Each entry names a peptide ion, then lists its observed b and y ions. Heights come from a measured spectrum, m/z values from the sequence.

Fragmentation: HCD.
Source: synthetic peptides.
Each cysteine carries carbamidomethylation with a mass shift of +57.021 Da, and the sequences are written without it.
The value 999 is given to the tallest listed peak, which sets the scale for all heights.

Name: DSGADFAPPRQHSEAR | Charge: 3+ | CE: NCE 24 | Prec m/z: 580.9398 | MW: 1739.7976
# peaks
- 203.066  165 (b2+)
- 260.088  194 (b3+)
- 331.125  144 (b4+)
- 446.152  117 (b5+)
- 539.281  921 (y9++)
- 574.800  587 (y10++)
- 593.220  58 (b6+)
- 648.334  566 (y11++)
- 664.257  102 (b7+)
- 705.847  999 (y12++)
- 741.366  235 (y13++)
- 769.877  723 (y14++)

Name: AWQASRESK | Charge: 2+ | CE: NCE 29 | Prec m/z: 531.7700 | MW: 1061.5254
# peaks
- 147.113  865 (y1+)
- 234.145  202 (y2+)
- 258.124  467 (b2+)
- 403.212  399 (y7++)
- 496.251  555 (y8++)
- 606.321  163 (y5+)
- 677.358  840 (y6+)
- 805.416  999 (y7+)
- 829.395  172 (b7+)

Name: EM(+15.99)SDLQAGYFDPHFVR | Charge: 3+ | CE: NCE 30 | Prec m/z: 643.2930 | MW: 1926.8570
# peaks
- 175.119  81 (y1+)
- 274.187  28 (y2+)
- 277.085  62 (b2+)
- 279.661  115 (y4++)
- 328.187  409 (y5++)
- 385.701  16 (y6++)
- 421.256  136 (y3+)
- 459.235  104 (y7++)
- 540.767  17 (y8++)
- 558.315  61 (y4+)
- 569.277  156 (y9++)
- 592.228  20 (b5+)
- 604.796  149 (y10++)
- 655.367  999 (y5+)
- 668.825  23 (y11++)
- 720.287  21 (b6+)
- 770.394  177 (y6+)
- 826.397  19 (y14++)
- 917.463  188 (y7+)
- 1080.526  57 (y8+)
- 1137.548  161 (y9+)
- 1208.585  105 (y10+)

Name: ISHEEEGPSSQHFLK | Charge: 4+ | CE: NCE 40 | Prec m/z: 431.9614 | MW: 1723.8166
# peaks
- 147.113  999 (y1+)
- 201.123  120 (b2+)
- 204.136  71 (y3++)
- 260.197  323 (y2+)
- 315.171  99 (y8+++)
- 338.182  220 (b3+)
- 380.211  322 (y6++)
- 407.265  425 (y3+)
- 423.727  159 (y7++)
- 467.225  190 (b4+)
- 500.764  61 (y9++)
- 544.324  420 (y4+)
- 596.267  128 (b5+)
- 672.383  91 (y5+)
- 759.415  285 (y6+)
- 782.332  71 (b7+)
- 846.447  327 (y7+)

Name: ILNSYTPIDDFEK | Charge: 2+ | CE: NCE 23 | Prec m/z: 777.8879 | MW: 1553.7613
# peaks
- 147.113  33 (y1+)
- 227.175  391 (b2+)
- 276.155  23 (y2+)
- 341.218  198 (b3+)
- 423.224  41 (y3+)
- 428.250  133 (b4+)
- 432.211  12 (y7++)
- 538.251  54 (y4+)
- 591.314  153 (b5+)
- 607.782  7 (y10++)
- 653.278  67 (y5+)
- 664.804  201 (y11++)
- 692.361  149 (b6+)
- 721.346  84 (y12++)
- 766.362  19 (y6+)
- 863.415  999 (y7+)
- 902.498  17 (b8+)
- 964.462  863 (y8+)
- 1127.526  326 (y9+)
- 1132.552  6 (b10+)
- 1214.558  259 (y10+)
- 1328.600  466 (y11+)
- 1408.663  5 (b12+)
- 1441.685  21 (y12+)

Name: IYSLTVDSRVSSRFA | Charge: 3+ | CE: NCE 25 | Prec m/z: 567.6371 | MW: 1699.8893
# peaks
- 277.155  111 (b2+)
- 364.187  29 (b3+)
- 455.249  75 (y8++)
- 477.271  3 (b4+)
- 512.762  17 (y9++)
- 562.296  67 (y10++)
- 567.811  51 (b10++)
- 578.318  3 (b5+)
- 612.820  153 (y11++)
- 669.362  104 (y12++)
- 712.878  999 (y13++)
- 794.410  243 (y14++)

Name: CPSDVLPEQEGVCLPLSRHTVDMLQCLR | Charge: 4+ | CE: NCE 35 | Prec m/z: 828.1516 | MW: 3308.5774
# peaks
- 175.119  653 (y1+)
- 288.203  122 (y2+)
- 345.123  81 (b3+)
- 448.234  89 (y3+)
- 460.150  267 (b4+)
- 559.218  496 (b5+)
- 576.292  148 (y4+)
- 672.302  669 (b6+)
- 814.922  90 (y13++)
- 820.417  633 (y6+)
- 863.448  999 (y14++)
- 919.990  157 (y15++)
- 935.444  189 (y7+)
- 1000.005  671 (y16++)
- 1034.512  146 (y8+)
- 1049.540  152 (y17++)
- 1050.523  116 (y27+++)
- 1078.050  352 (y18++)
- 1135.560  110 (y9+)
- 1142.572  164 (y19++)
- 1206.601  66 (y20++)
- 1272.619  100 (y10+)

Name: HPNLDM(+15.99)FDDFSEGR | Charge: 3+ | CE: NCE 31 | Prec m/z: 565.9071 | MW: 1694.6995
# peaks
- 175.119  190 (y1+)
- 232.140  340 (y2+)
- 235.119  169 (b2+)
- 289.140  54 (b5++)
- 349.162  38 (b3+)
- 361.183  212 (y3+)
- 362.658  254 (b6++)
- 448.215  999 (y4+)
- 462.246  132 (b4+)
- 577.273  472 (b5+)
- 595.283  704 (y5+)
- 710.310  877 (y6+)
- 724.308  795 (b6+)
- 825.337  455 (y7+)
- 871.377  49 (b7+)
- 972.406  155 (y8+)
- 1101.431  144 (b9+)

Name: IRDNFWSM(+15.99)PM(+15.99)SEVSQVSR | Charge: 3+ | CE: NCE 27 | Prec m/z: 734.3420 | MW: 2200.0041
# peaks
- 175.119  27 (y1+)
- 262.151  54 (y2+)
- 270.192  13 (b2+)
- 361.219  39 (y3+)
- 385.219  8 (b3+)
- 402.714  34 (y7++)
- 416.709  24 (b6++)
- 446.230  8 (y8++)
- 460.225  14 (b7++)
- 489.278  38 (y4+)
- 499.262  26 (b4+)
- 519.748  19 (y9++)
- 533.742  37 (b8++)
- 568.274  999 (y10++)
- 576.310  208 (y5+)
- 582.269  15 (b9++)
- 641.792  61 (y11++)
- 646.331  137 (b5+)
- 655.786  23 (b10++)
- 675.378  183 (y6+)
- 685.308  19 (y12++)
- 763.824  11 (b12++)
- 778.348  21 (y13++)
- 804.421  126 (y7+)
- 813.358  14 (b13++)
- 832.410  171 (b6+)
- 891.453  336 (y8+)
- 919.442  130 (b7+)
- 1038.488  44 (y9+)
- 1066.477  457 (b8+)
- 1135.541  335 (y10+)
- 1310.566  7 (b10+)
- 1369.609  15 (y12+)
- 1526.640  8 (b12+)

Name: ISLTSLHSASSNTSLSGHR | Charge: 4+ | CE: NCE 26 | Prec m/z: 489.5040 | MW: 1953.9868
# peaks
- 175.119  136 (y1+)
- 201.123  469 (b2+)
- 228.619  42 (y4++)
- 285.161  105 (y5++)
- 328.677  74 (y6++)
- 369.199  230 (y3+)
- 379.201  116 (y7++)
- 456.231  999 (y4+)
- 485.243  123 (y14+++)
- 523.255  37 (y10++)
- 547.936  205 (y16+++)
- 558.773  50 (y11++)
- 569.315  521 (y5+)
- 585.631  321 (y17+++)
- 602.289  154 (y12++)
- 614.642  483 (y18+++)
- 656.347  556 (y6+)
- 670.819  183 (y13++)
- 757.395  141 (y7+)
- 770.877  95 (y15++)
- 821.401  409 (y16++)
- 822.415  124 (b17++)

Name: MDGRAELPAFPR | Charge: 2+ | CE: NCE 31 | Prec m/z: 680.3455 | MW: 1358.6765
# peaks
- 175.119  31 (y1+)
- 247.075  8 (b2+)
- 272.172  33 (y2+)
- 419.240  12 (y3+)
- 435.711  8 (b8++)
- 460.197  25 (b4+)
- 471.229  6 (b9++)
- 490.277  6 (y4+)
- 528.801  4 (y9++)
- 557.312  999 (y10++)
- 587.330  86 (y5+)
- 614.825  12 (y11++)
- 660.277  36 (b6+)
- 700.414  63 (y6+)
- 773.361  38 (b7+)
- 829.457  21 (y7+)
- 900.494  55 (y8+)
- 941.451  34 (b9+)
- 1088.519  53 (b10+)
- 1185.572  8 (b11+)